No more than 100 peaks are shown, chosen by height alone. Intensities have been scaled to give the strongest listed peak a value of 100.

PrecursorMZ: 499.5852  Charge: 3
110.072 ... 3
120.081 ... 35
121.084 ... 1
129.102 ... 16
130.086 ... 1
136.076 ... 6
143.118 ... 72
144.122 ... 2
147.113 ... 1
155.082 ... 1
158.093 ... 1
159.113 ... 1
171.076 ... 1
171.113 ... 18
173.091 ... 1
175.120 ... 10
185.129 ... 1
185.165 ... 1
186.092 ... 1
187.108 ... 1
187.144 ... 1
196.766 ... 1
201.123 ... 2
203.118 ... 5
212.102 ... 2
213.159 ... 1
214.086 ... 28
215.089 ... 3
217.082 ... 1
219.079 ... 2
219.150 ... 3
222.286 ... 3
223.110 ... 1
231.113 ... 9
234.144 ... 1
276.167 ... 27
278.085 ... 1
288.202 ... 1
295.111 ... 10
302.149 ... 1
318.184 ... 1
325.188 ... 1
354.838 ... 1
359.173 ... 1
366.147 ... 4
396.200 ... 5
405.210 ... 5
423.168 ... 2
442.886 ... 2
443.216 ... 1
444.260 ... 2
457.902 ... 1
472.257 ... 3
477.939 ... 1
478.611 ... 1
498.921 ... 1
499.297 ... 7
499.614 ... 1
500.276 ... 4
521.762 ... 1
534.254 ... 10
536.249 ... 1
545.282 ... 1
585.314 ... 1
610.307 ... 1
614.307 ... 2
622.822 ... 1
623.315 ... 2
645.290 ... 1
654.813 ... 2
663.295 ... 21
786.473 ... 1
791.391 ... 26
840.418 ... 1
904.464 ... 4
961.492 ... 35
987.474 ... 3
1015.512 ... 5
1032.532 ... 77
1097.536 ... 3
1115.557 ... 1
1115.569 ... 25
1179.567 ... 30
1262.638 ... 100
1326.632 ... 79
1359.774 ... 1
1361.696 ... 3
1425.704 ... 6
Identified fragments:
y(1) +R	175.120
y(2) +T	276.167
y(3) +E	405.210
y(4) +E	534.254
y(5) +E	663.295
y(6) +K	791.391
y(6)++	396.200
y(7) +L	904.464
y(8) +G	961.492
y(9) +A	1032.532
y(10) +M[+15.9949]	1179.567
y(11) +F	1326.632
y(11)+++	442.886
y(12) +V	1425.704
b(2) +AV	171.113
b(3) +F	318.184
b(5) +M[+15.9949]A	536.249
y(1)-NH3	158.093
y(5)-H2O	645.290
y(9)-NH3	1015.512
y(10)-CH4SO	1115.569
y(11)-CH4SO	1262.638
y(11)-H2O++	654.813
b(5)-CH4SO	472.257
a(2)	143.118
int(M[+15.9949]A)	219.079
int(FM[+15.9949])	295.111
int(FM[+15.9949]A)	366.147
int(FM[+15.9949]AG)	423.168
imm F	120.081
imm F 13C	121.084
a(2) 13C	144.122
y(11)+++ 13C	443.216
Interpretation: AVFM[+15.9949]AGLKEEETR
Posterior probability: 99%
Modifications: oxidation on M4
Chemical formula: C64H105N17O22S
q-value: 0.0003
From protein: Transport protein USO1 (SMACR_09359, A0A8S8ZFR5)
Location: 1828-1840
Precursor neutral mass: 1495.734 Da

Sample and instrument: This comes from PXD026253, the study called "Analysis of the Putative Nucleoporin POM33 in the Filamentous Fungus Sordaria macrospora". Sample species: Sordaria macrospora. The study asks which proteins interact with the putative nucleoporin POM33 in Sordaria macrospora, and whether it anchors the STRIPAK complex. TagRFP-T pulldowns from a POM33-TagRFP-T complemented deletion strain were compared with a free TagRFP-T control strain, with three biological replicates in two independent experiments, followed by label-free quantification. The sample: material: mycelium; medium: biomalt maize medium (BMM), liquid; time: 3 days growth; extract: anti-TagRFP-T pulldown, in-gel tryptic digest. Digestion of the proteins employed trypsin. The experiment used Q Exactive HF as its mass spectrometer. Where isotope peaks gave a fragment's charge, it was converted to its singly charged m/z.